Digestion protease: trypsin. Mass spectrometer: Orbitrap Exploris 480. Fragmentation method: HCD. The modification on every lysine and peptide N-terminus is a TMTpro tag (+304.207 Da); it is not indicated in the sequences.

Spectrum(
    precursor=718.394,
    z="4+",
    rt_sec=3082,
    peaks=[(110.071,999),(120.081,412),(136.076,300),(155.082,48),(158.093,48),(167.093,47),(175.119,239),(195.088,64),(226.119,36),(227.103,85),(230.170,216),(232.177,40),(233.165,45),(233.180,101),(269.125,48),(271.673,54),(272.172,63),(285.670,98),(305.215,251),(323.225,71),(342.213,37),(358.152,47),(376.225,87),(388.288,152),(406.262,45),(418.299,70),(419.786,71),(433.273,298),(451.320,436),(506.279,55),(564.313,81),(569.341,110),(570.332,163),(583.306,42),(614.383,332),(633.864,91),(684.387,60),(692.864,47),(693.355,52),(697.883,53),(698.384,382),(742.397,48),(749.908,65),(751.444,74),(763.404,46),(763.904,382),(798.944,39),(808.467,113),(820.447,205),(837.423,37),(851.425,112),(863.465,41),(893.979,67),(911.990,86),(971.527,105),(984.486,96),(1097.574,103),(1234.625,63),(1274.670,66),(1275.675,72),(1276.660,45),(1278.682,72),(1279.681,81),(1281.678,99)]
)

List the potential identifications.
TKPSDEEMLFIYGHYK
Probability correct: 99%
Competing matches: none

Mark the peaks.
110.071 imm H, 451.320 y1, 120.081 imm F, 698.384 b7++, 763.904 b8++, 614.383 y2, 136.076 imm Y, 305.215 cleaved tag, 820.447 b9++, 808.467 y4, 569.341 b5++, 971.527 y5, 633.864 b6++, 376.225 y3++, 751.444 y3, 419.786 b2++, 893.979 b10++, 195.088 GH internal, 358.152 YGH internal, 167.093 GH-CO internal, 406.262 b1

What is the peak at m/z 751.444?
Assignment for m/z 751.444: y3, i.e. the last 3 residues (HYK), charge 1+.